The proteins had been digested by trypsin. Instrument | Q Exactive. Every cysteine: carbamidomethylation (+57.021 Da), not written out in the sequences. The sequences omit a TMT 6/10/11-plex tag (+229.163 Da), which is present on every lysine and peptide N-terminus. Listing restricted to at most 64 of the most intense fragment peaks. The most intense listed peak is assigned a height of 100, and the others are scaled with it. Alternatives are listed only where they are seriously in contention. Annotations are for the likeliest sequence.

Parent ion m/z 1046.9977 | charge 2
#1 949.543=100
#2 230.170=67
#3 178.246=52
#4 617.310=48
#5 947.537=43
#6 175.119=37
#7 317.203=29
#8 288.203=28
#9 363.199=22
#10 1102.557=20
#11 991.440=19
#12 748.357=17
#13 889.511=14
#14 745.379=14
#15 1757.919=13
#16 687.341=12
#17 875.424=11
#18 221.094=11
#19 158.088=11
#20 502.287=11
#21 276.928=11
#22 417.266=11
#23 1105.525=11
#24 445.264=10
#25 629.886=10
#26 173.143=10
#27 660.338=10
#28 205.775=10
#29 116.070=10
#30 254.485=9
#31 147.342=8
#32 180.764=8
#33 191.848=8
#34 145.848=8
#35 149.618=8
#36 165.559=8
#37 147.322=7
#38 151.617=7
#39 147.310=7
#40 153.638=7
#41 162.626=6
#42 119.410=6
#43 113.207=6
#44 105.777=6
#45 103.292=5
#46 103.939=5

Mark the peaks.
175.119 y1 | 875.424 y8 | 1102.557 y10 | 317.203 b1 | 445.264 b2 | 502.287 b3 | 617.310 b4 | 748.357 b5 | 991.440 b7 | 687.341 y6-17 | 417.266 a2 | 230.170 whole tag

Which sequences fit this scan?
SQGDMQDLNGNNQSVTR
Estimated confidence: very high, 98%

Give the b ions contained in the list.
b1, b2, b3, b4, b5 and b7.

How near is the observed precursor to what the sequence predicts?
Since the calculated m/z is 1046.9976, the error works out to +0.1 ppm.

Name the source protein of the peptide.
Signal transducer and activator of transcription 3 (STAT3, P40763), residues 181 to 197.

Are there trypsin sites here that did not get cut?
Missed cleavages: none.